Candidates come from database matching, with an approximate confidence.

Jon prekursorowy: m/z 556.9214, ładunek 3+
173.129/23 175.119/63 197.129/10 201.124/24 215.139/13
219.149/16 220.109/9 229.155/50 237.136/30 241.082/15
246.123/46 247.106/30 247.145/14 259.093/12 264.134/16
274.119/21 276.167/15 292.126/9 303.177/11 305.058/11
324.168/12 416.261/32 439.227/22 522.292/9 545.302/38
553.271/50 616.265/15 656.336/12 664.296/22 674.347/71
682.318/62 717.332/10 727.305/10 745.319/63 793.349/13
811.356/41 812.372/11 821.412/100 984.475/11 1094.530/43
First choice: VHSYEELEENYTR, 0.99
Monoisotopic mass: 1667.7427 Da
Precursor error: -0.2 ppm
Intensity explained: 39%
Backbone bonds with an ion: 10 of 12
Residues the ladder does not order: V1-H2, Y4-E5
Fragment annotation: 175.12: y1, 745.32: b6, 682.32: y5, 553.27: y4, 811.36: y6, 237.14: b2, 439.23: y3, 664.30: y5-H2O, 276.17: y2, 616.27: b5, 793.35: y6-H2O, 324.17: b3, 727.31: b6-H2O

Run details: The sample was sourced from Homo sapiens. Experimental condition: material: cells; extract: streptavidin pull-down of biotinylated proteins. Protease used: trypsin. Instrument used: Q Exactive HF. Processing: isotope clusters collapsed and converted to charge 1; other peaks left as measured.